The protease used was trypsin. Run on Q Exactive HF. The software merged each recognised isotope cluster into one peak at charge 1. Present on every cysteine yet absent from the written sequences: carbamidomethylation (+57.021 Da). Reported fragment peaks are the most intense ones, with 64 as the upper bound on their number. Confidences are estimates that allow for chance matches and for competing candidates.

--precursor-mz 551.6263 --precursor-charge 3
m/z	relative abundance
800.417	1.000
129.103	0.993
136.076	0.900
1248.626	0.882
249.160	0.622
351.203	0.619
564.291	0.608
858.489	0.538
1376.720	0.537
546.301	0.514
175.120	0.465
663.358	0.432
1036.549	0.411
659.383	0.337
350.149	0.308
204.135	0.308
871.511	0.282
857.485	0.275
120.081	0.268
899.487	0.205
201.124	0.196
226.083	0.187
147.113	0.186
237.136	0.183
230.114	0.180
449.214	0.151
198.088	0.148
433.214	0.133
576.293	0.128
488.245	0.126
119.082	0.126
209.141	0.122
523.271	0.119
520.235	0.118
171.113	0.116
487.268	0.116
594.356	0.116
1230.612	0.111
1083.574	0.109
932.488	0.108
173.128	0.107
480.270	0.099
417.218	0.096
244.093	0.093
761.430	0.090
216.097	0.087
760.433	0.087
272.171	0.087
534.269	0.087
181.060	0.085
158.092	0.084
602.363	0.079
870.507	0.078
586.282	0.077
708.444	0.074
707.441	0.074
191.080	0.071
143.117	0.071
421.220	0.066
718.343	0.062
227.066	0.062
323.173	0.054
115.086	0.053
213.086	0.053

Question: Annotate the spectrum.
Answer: 120.081 [imm F], 136.076 [imm Y], 158.092 [y_1-NH3], 175.120 [y_1], 209.141 [int HV-CO], 213.086 [int PD], 237.136 [int HV], 249.160 [a_2], 350.149 [int PDH], 417.218 [y_4], 449.214 [int PDHV], 564.291 [y_5], 576.293 [y_10^2+], 663.358 [y_6], 800.417 [y_7], 899.487 [y_8], 1036.549 [y_9], 1230.612 [y_11-H2O], 1248.626 [y_11], 1376.720 [y_12]

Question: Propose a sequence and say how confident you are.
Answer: YIKPDHVHVFANGR - 0.99

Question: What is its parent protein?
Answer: ABC transporter domain-containing protein (SRIMR7_31535, A0ABY3Z8R0), residues 213 to 226.

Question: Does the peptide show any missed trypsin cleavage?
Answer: It has none.